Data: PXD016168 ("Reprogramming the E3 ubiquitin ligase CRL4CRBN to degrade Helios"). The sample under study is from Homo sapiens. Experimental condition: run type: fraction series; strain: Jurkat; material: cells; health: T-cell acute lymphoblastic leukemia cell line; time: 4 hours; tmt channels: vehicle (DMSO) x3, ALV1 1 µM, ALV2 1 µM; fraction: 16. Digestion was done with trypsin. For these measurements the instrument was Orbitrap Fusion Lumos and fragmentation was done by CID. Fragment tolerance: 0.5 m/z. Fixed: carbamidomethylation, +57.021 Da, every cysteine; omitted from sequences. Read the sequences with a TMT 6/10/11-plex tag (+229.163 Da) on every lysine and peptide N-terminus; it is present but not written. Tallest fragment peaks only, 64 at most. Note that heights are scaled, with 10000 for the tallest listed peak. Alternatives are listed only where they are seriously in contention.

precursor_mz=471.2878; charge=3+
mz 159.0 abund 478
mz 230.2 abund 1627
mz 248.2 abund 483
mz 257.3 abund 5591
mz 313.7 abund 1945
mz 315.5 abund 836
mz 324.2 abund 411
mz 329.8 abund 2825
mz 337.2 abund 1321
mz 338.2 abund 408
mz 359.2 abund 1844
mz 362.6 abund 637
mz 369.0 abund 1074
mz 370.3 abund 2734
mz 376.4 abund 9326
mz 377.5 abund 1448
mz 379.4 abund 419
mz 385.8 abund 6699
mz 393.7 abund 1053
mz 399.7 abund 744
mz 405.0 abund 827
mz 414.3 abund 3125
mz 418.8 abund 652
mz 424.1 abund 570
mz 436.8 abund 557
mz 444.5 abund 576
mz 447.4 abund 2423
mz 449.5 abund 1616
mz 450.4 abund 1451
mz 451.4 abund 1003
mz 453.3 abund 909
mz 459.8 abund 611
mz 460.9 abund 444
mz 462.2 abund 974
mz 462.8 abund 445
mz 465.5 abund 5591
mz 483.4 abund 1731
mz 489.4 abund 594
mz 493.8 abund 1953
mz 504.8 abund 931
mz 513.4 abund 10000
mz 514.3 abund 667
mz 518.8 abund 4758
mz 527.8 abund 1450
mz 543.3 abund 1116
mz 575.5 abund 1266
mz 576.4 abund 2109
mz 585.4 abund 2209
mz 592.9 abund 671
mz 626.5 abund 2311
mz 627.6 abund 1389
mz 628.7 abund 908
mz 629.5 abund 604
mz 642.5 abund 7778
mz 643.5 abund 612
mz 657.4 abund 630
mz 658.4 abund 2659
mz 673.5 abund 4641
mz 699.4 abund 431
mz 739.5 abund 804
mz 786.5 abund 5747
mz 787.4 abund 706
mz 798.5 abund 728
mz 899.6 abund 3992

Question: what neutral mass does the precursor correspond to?
1410.842 Da, calculated as (m/z − 1.00728) × 3.

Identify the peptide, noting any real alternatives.
ELWQIHK - 0.98

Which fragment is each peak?
m/z 159.0: imm. W
m/z 257.3: y2++
m/z 313.7: y3++
m/z 359.2: b1
m/z 376.4: y1
m/z 377.5: y1 isotope
m/z 393.7: b4++
m/z 465.5: precursor-H2O+++
m/z 513.4: y2
m/z 514.3: y2 isotope
m/z 518.8: b6++
m/z 527.8: y6++
m/z 626.5: y3
m/z 658.4: b3
m/z 786.5: b4
m/z 787.4: b4 isotope
m/z 899.6: b5

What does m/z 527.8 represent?
It is y6++ at m/z 527.8: the last 6 residues (LWQIHK), charge 2+.

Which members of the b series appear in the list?
b1, b3, b4, b5 and b6.

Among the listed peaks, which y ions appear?
y1, y2, y3 and y6.